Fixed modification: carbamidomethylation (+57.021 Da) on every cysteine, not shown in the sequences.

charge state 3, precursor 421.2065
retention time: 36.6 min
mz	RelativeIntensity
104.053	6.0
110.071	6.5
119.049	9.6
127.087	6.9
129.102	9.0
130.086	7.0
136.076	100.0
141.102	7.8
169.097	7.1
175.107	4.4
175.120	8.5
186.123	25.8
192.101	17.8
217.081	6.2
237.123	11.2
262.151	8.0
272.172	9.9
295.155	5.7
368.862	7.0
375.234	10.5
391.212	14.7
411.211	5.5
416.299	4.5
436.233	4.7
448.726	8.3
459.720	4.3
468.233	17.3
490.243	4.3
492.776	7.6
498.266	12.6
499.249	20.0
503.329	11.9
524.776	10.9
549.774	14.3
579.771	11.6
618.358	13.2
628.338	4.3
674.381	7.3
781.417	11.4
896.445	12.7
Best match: YTTDYDKLSR
Estimated probability: 99%
Modified residues: none | Formula: C55H84N14O20 | Mass error: -0.8 ppm | Matched intensity: 54% | Cleavages seen: 9 of 9 | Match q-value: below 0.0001 | Protein match: Chlorophyll a-b binding protein, chloroplastic (AXG93_3457s1140, A0A176VZD6) | Protein positions: 225-234 | Species: Marchantia polymorpha | Neutral mass: 1260.598 Da
What each peak is: y1+ 175.120, y2+ 262.151, y3+ 375.234, y4+ 503.329, y5+ 618.358, y6+ 781.417, y6++ 391.212, y7+ 896.445, y7++ 448.726, y8++ 499.249, y9++ 549.774, y8-H2O++ 490.243, a2+ 237.123, int(TD) 217.081, Y immonium 136.076

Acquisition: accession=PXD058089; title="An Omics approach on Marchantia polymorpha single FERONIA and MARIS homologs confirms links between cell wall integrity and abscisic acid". The biological material was derived from Marchantia polymorpha. Proteolysis: trypsin. Run on Q Exactive Plus, fragmented with HCD.